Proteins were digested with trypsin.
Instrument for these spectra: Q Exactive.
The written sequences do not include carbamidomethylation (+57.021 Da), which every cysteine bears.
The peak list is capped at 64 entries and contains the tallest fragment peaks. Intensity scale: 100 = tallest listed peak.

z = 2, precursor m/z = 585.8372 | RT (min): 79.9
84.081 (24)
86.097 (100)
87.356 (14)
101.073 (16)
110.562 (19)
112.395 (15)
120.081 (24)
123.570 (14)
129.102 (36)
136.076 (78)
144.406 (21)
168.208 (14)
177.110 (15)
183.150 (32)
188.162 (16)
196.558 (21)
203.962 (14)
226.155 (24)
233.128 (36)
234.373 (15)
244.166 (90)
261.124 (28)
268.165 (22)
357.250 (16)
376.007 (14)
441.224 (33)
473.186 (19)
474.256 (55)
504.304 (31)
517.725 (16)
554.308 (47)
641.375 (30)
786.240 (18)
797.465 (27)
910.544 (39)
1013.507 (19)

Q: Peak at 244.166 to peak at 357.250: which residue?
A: Difference 113.084, in line with leucine or isoleucine (L/I) (residue mass 113.084).

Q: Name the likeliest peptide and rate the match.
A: {"YPLGVHFLPK": "99%"}

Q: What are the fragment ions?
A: 84.081 -> immonium K-NH3; 86.097 -> immonium L/I; 120.081 -> immonium F; 129.102 -> y1-H2O; 136.076 -> immonium Y; 226.155 -> y2-H2O; 233.128 -> a2; 244.166 -> y2; 261.124 -> b2; 268.165 -> internal-PLG; 357.250 -> y3; 441.224 -> internal-GVHF; 504.304 -> y9²⁺; 641.375 -> y5; 797.465 -> y7; 910.544 -> y8